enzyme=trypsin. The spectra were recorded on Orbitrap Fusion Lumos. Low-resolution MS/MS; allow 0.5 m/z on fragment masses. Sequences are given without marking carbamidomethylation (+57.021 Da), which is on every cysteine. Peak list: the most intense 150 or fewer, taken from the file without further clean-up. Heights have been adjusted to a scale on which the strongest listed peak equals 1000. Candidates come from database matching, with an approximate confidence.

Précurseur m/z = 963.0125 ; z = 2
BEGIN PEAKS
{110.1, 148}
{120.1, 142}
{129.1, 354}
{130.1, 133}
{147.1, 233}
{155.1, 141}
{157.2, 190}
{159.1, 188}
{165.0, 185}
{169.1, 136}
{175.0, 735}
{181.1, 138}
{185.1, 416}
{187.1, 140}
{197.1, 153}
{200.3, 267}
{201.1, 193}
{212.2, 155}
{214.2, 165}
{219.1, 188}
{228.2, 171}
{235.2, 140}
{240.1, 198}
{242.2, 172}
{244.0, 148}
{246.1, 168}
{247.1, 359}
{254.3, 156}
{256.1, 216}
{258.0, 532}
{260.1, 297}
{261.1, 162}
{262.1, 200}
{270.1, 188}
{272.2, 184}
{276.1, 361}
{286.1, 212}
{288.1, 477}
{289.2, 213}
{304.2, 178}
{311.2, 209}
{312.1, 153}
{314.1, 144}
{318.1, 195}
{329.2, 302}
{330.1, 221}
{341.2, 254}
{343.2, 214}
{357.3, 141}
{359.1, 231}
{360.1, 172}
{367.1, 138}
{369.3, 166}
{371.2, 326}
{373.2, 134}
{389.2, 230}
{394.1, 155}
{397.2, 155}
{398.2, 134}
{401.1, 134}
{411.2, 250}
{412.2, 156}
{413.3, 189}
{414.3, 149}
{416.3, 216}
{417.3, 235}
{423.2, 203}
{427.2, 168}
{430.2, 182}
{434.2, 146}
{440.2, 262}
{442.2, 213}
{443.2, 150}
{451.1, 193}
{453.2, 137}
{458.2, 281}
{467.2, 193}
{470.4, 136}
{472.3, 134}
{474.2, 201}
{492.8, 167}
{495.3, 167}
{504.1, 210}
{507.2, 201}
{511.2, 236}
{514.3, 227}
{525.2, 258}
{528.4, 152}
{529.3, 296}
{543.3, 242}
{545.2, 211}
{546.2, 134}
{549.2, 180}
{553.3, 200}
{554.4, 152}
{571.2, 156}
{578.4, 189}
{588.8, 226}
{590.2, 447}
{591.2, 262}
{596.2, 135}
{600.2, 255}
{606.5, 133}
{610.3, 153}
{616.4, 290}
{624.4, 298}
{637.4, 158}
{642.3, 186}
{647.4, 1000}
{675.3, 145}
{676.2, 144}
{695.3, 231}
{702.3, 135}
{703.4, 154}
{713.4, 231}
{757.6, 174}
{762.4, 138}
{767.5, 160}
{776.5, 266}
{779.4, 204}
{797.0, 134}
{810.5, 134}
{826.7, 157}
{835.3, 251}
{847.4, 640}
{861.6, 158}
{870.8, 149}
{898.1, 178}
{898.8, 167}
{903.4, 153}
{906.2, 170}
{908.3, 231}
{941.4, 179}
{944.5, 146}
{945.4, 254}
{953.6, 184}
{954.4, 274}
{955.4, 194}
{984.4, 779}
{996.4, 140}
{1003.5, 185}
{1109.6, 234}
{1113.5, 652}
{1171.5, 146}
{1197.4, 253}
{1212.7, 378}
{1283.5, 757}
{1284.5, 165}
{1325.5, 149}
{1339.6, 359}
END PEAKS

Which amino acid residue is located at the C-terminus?
Arginine, symbol R.

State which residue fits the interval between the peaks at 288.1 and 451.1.
Observed 163.0, residue mass 163.1, matched to tyrosine (Y).

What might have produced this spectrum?
LAAGETVAVEHAEPVYLR - 99%

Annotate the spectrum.
H immonium at 110.1, y1+ at 175.0, b2+ at 185.1, a3+ at 228.2, b3+ at 256.1, y2-H2O+ at 270.1, y2+ at 288.1, b5+ at 442.2, y3+ at 451.1, b6-H2O+ at 525.2, b6+ at 543.3, b7-H2O+ at 624.4, b7+ at 642.3, y5+ at 647.4, b8-H2O+ at 695.3, b8+ at 713.4, y6+ at 776.5, y7+ at 847.4, b10+ at 941.4, y8+ at 984.4, y9+ at 1113.5, y10+ at 1212.7, y11+ at 1283.5, y11+ isotope at 1284.5